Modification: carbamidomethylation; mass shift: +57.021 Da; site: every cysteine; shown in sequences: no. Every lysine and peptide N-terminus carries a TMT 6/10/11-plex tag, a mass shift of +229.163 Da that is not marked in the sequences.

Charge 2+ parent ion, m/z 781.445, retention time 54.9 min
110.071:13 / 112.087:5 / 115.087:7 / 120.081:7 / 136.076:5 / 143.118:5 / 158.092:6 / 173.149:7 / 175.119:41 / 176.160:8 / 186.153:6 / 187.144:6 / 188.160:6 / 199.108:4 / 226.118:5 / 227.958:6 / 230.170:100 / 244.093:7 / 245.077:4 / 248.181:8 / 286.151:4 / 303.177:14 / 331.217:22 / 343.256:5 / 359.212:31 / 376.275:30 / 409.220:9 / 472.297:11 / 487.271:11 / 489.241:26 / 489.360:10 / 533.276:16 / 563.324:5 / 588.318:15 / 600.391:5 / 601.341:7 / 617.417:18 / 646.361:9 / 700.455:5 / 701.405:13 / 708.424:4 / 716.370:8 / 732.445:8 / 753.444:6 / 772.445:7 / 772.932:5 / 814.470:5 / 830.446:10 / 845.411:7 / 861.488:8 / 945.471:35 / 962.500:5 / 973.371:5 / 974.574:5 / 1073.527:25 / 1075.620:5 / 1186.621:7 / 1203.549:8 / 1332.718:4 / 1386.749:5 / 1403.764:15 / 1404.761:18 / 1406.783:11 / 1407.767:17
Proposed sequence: EQTLEDQLK
ID confidence: 99%
Modified residues: only the fixed ones; Calculated monoisotopic mass: 1560.8765 Da; Share of listed intensity explained: 49%; Bonds covered: 8 of 8; Protein: Microsomal triacylglycerol transfer protein (Mtp, Q9VIH3); Protein positions: 287-295; Organism: Drosophila melanogaster
Fragment ions:
230.170  cleaved tag
331.217  a1+
359.212  b1+
376.275  y1+
487.271  b2+
489.360  y2+
588.318  b3+
600.391  y3-NH3+
617.417  y3+
701.405  b4+
732.445  y4+
772.445  precursor-H2O++
772.932  precursor-NH3++
830.446  b5+
861.488  y5+
945.471  b6+
974.574  y6+
1073.527  b7+
1075.620  y7+
1186.621  b8+

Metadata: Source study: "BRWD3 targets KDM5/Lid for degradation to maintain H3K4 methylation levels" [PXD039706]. Taxon: Drosophila melanogaster. Sample details: material: embryos; time: 18-24 h after egg laying; extract: anti-HA immunoprecipitation; mixed conditions: BRWD3-HA IP and Oregon-R control IP, 3 replicates each. Proteolysis was carried out with trypsin. Acquired on Orbitrap Fusion with HCD.